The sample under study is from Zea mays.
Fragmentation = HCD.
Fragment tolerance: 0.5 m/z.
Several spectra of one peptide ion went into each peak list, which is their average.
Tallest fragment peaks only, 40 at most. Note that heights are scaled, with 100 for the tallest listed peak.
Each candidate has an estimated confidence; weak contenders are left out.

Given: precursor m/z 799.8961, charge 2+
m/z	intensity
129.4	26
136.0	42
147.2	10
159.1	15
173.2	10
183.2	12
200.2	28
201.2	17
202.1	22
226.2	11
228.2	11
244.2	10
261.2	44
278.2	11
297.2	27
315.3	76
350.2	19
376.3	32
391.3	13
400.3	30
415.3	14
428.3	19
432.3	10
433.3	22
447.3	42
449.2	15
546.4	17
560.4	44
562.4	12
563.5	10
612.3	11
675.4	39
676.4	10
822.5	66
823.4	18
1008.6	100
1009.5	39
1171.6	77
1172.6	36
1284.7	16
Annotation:
  147.2 y1
  261.2 y2
  376.3 y3
  447.3 y4
  560.4 y5
  675.4 y6
  822.5 y7
  1008.6 y8
  1171.6 y9
  1284.7 y10
  201.2 b2
  315.3 b3
  428.3 b4
  244.2 y2-NH3
  183.2 b2-H2O
  297.2 b3-H2O
  173.2 a2
  400.3 a4
  136.0 imm Y
  159.1 imm W
  676.4 y6 M+1
  823.4 y7 M+1
  1009.5 y8 M+1
  1172.6 y9 M+1
Interpretation: LSNLYWFDLADNK
ID confidence: near certain, 99%
Other contenders: none
Modified residues: none
Monoisotopic mass: 1597.7777 Da
Intensity explained: 77%